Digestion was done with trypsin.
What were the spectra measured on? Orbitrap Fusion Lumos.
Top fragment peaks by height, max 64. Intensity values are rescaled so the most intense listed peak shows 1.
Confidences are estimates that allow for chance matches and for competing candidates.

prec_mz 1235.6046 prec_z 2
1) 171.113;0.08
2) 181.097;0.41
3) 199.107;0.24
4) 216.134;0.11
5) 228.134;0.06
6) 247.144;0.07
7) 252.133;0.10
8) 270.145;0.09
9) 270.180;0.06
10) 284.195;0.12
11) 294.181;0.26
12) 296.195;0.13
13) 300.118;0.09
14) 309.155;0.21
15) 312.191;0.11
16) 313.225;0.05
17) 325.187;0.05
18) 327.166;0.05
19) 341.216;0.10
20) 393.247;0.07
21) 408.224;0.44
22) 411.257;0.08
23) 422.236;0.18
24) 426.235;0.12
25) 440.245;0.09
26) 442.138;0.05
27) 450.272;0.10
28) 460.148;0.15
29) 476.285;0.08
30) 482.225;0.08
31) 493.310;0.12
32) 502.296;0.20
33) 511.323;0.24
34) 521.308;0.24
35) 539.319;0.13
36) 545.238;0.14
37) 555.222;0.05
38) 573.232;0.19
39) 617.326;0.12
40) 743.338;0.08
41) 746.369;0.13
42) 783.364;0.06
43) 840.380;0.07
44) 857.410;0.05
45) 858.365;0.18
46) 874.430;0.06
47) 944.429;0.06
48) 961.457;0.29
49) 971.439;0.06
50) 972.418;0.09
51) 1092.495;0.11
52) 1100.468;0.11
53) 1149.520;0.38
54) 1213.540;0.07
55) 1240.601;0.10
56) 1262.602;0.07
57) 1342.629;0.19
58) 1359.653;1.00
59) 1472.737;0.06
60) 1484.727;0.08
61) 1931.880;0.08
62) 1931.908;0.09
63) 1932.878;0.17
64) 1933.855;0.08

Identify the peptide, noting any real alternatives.
VGAPTIPDSC[Carbamidomethyl]LPLGMSQEDNQLK
Probability correct: 99%

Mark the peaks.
{"171.113": "internal LG", "181.097": "internal PT-H2O", "199.107": "internal PT", "228.134": "b3", "252.133": "internal APT-H2O", "270.145": "internal APT", "294.181": "internal PTI-H2O", "300.118": "internal PDS", "312.191": "internal PTI", "325.187": "b4", "327.166": "internal GAPT", "408.224": "b5-H2O", "426.235": "b5", "460.148": "internal PDSC[Carbamidomethyl]", "502.296": "y4", "511.323": "a6", "521.308": "b6-H2O", "539.319": "b6", "573.232": "internal PDSC[Carbamidomethyl]L", "617.326": "y5", "746.369": "y6", "874.430": "y7", "944.429": "y8-NH3", "961.457": "y8", "1092.495": "y9", "1149.520": "y10", "1262.602": "y11", "1342.629": "y12-NH3", "1359.653": "y12", "1472.737": "y13", "1931.880": "y17", "1932.878": "y17 isotope"}

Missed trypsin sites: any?
No.

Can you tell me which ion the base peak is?
The peak at m/z 1359.653 is the ion y12, which here means the last 12 residues (PLGMSQEDNQLK), charge 1+.